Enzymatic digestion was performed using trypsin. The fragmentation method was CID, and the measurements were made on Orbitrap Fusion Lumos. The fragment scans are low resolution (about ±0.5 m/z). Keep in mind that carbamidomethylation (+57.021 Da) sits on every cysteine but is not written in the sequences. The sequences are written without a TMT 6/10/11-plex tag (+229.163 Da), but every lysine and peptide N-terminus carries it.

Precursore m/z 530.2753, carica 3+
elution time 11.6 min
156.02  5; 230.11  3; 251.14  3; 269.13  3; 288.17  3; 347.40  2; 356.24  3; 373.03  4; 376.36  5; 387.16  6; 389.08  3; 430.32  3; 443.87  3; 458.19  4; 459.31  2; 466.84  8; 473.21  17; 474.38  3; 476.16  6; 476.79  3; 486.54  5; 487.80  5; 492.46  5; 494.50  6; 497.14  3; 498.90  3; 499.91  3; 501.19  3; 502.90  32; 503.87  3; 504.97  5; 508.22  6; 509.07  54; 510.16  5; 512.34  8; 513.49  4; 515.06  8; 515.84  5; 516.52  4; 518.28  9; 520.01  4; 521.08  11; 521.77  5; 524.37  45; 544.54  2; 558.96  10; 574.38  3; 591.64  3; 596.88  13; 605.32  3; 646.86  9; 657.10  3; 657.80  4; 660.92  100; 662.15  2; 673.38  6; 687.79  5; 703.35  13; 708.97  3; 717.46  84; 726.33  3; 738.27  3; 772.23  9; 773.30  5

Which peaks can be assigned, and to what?
156.02 is y1 | 269.13 is y2 | 596.88 is b8++ | 660.92 is b9++ | 717.46 is b10++ | 473.21 is a2 | 703.35 is a4 | 524.37 is precursor-H2O+++

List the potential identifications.
RDVMNSPYQIH (probable)

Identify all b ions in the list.
b8, b9 and b10.

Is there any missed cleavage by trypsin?
Cleavage did not occur after R1; the total is 1.

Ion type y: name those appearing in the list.
y1 and y2.